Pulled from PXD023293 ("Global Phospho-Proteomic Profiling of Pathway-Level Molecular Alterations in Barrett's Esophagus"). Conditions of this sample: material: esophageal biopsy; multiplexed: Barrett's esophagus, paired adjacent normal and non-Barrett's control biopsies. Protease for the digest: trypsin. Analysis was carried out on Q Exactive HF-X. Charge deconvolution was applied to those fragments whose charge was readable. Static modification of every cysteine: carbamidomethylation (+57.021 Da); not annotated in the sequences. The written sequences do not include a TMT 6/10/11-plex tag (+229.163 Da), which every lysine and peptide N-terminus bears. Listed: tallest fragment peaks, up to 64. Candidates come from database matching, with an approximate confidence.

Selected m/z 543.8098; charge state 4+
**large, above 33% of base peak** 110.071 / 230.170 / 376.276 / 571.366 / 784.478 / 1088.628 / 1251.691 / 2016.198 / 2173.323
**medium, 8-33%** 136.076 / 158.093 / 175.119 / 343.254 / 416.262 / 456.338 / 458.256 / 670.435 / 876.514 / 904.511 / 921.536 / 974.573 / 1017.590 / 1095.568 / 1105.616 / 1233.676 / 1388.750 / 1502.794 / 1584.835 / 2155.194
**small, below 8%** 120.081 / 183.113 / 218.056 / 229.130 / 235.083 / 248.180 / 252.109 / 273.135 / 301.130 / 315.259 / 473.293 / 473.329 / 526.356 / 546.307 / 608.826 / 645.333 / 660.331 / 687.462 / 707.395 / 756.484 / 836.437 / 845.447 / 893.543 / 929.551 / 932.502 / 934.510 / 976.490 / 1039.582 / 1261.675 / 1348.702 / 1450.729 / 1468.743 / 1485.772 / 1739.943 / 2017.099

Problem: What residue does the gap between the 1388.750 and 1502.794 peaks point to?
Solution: The distance between the peaks is 114.044, which fits the residue mass of asparagine (N), 114.043.

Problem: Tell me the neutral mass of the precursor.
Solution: M = (m/z − 1.00728) × 4 = 2171.210 Da.

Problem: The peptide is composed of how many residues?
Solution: Length: 15 residues.

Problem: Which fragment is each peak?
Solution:
- immonium H, 110.07
- y9, 1251.69
- b3, 571.37
- y8, 1088.63
- b5, 784.48
- whole tag, 230.17
- y10, 1388.75
- y1, 175.12
- b4, 670.44
- immonium Y, 136.08
- b1, 343.25
- y7, 1017.59
- b6-NH3, 904.51
- b6, 921.54
- b2, 456.34
- y12-NH3, 1584.84
- y4, 416.26
- y9-H2O, 1233.68
- y11, 1502.79
- y1-NH3, 158.09
- a1, 315.26
- a5, 756.48
- int HY-CO, 273.14
- y6, 660.33
- int YAKD, 707.40
- a6, 893.54
- int HY, 301.13
- y2-NH3, 229.13
- int NH, 252.11
- int KD, 473.29
- y11-NH3, 1485.77
- b11-NH3, 1739.94

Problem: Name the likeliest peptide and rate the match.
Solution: LIDVNHYAKDEVAAR (0.99)

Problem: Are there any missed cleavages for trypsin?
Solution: The count is 1, after K9.

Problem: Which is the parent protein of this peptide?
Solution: Spectrin alpha chain, non-erythrocytic 1 (SPTAN1, Q13813), residues 638 to 652.

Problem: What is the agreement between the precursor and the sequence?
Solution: Compared with the calculated m/z (543.8099), the error amounts to -0.2 ppm.

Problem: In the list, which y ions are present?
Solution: y1, y4, y6, y7, y8, y9, y10 and y11.